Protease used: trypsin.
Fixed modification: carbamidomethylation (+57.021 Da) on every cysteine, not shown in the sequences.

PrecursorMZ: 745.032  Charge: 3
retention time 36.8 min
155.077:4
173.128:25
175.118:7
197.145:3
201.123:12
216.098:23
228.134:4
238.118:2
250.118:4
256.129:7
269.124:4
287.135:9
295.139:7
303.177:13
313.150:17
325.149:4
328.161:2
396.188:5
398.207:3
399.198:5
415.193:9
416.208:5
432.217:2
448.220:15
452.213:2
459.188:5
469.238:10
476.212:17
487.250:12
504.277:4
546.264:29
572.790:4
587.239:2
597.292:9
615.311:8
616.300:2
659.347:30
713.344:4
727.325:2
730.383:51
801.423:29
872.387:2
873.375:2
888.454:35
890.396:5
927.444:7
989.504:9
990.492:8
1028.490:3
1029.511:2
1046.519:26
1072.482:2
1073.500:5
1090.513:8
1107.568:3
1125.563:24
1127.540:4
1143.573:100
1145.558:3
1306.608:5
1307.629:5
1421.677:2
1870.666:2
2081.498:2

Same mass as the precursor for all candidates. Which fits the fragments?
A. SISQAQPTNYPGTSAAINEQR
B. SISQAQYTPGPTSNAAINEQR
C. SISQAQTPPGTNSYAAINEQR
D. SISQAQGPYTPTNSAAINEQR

Option A, SISQAQPTNYPGTSAAINEQR.

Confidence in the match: confident
Labelled peaks: a2+ 173.13, y1+ 175.12, b2+ 201.12, int SQ 216.10, int IN 228.13, int PGT-H2O 238.12, int PGT 256.13, int SQA-H2O 269.12, int SQA 287.14, int PTN-H2O 295.14, y2+ 303.18, int PTN 313.15, int QAQ 328.16, b4-H2O+ 398.21, y3-NH3+ 415.19, b4+ 416.21, y3+ 432.22, b5-H2O+ 469.24, int PTNY 476.21, b5+ 487.25, y4+ 546.26, b6-H2O+ 597.29, b6+ 615.31, y5+ 659.35, y6+ 730.38, y7+ 801.42, y8+ 888.45, b9+ 927.44, y9+ 989.50, y10+ 1046.52, b10-NH3+ 1073.50, b10+ 1090.51, y11-H2O+ 1125.56, y11+ 1143.57